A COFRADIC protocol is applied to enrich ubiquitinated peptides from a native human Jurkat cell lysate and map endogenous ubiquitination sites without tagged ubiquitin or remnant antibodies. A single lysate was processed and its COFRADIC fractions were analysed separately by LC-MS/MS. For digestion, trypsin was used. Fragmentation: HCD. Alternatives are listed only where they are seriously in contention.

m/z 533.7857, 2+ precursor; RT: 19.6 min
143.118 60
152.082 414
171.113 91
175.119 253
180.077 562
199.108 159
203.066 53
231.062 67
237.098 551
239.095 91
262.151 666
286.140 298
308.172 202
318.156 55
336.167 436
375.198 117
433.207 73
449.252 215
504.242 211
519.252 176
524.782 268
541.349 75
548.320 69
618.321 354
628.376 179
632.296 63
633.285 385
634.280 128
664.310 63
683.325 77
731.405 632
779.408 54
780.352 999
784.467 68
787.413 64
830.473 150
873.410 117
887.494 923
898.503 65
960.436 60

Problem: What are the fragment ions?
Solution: int. VA-28 143.118 | a1 152.082 | int. VA 171.113 | y1 175.119 | b1 180.077 | int. DS 203.066 | b2 237.098 | y2 262.151 | a3 308.172 | b3-18 318.156 | b3 336.167 | b4 449.252 | y5 519.252 | p-18^2 524.782 | b5 548.320 | y6 618.321 | y7 731.405 | b8-18 787.413 | y8 830.473 | y9 887.494

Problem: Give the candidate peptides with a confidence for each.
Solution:
#1 [Acetyl]-HGVIVAADSR (0.99)

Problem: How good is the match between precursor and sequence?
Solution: The m/z calculates to 533.7856, so the error is +0.1 ppm.